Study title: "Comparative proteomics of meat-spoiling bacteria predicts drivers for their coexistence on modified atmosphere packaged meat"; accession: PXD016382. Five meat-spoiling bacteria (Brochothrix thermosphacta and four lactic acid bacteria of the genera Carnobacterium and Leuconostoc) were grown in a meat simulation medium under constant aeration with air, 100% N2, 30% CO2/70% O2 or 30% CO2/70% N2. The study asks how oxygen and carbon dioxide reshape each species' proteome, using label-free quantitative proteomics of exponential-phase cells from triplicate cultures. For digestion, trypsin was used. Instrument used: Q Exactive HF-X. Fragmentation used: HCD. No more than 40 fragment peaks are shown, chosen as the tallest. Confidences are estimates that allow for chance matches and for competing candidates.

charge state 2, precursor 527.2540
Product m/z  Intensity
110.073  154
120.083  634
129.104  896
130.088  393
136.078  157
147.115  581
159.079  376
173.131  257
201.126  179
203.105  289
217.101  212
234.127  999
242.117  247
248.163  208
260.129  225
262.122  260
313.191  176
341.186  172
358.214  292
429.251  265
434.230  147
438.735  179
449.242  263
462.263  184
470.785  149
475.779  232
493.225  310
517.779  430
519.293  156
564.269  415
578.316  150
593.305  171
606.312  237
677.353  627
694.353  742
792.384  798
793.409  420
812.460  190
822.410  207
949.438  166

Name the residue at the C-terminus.
It is lysine (K).

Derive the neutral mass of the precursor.
Neutral mass: 1052.493 Da; formula: (m/z − 1.00728) × 2.

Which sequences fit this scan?
NFDIDSSQK, 0.99

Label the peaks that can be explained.
* 120.083 = Imm-F
* 129.104 = y1-H2O+
* 130.088 = y1-NH3+
* 147.115 = y1+
* 234.127 = a2+
* 262.122 = b2+
* 449.242 = y4+
* 564.269 = y5+
* 677.353 = y6+
* 792.384 = y7+
Further peaks fit a co-eluting peptide: TGTVTMDVTK, charge 2, m/z 526.78; its peaks: b2+ 159.079, y2+ 248.163, b3+ 260.129, y4+ 462.263, y5+ 593.305, y6+ 694.353